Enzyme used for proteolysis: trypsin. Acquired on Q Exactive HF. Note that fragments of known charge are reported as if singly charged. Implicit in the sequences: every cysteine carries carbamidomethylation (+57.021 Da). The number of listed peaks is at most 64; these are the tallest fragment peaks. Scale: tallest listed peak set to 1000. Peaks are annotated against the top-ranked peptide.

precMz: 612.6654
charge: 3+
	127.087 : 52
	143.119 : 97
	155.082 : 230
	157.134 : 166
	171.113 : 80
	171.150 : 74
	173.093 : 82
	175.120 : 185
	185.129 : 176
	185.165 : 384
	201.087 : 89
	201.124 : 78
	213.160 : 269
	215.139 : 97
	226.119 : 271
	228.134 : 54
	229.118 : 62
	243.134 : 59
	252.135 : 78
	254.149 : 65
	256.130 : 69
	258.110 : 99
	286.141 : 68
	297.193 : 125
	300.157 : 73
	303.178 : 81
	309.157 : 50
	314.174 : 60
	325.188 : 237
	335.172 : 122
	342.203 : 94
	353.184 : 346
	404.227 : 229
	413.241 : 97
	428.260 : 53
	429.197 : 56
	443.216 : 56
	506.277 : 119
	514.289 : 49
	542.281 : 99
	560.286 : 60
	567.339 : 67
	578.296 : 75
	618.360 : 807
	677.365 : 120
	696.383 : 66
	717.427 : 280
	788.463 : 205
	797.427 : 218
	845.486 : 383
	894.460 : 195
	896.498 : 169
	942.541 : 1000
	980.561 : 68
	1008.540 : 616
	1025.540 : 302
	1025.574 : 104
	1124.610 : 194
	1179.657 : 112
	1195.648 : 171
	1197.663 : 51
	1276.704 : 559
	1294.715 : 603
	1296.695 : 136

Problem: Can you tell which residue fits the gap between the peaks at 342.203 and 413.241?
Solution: The gap amounts to 71.038; the matching residue is alanine (A) at residue mass 71.037.

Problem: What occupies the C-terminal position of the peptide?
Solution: R, that is, arginine.

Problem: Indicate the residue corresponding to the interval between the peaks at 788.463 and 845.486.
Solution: The match is glycine (G): gap 57.023, residue mass 57.021.

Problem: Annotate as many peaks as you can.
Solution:
  175.12 y_1 +R
  303.18 y_3 +AG
  404.23 y_4 +T
  618.36 y_6 +LT
  717.43 y_7 +V
  788.46 y_8 +A
  845.49 y_9 +G
  942.54 y_10 +P
  1197.66 y_13 +PGT
  1294.72 y_14 +P
  213.16 b_2 +VL
  342.20 b_3 +E
  413.24 b_4 +A
  542.28 b_5 +E
  894.46 b_9
  1025.57 y_11-H2O
  1179.66 y_13-H2O
  1276.70 y_14-H2O
  185.17 a_2
  514.29 a_5
  127.09 internal PG-CO
  143.12 internal AV-CO
  155.08 internal PG
  171.11 internal AV
  173.09 internal TA
  201.09 internal EA
  215.14 internal LT
  226.12 internal PGA
  228.13 internal GAV
  243.13 internal LE
  252.14 internal PPG
  256.13 internal PGT
  314.17 internal LEA
  325.19 internal PGAV
  353.18 internal PPGT
  443.22 internal LEAE

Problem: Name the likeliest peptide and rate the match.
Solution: VLEAEPPGTPGAVLTTAGR [near certain, 99%]

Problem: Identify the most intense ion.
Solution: The signal at m/z 942.541 is annotated y_10: the last 10 residues (PGAVLTTAGR), charge 1+.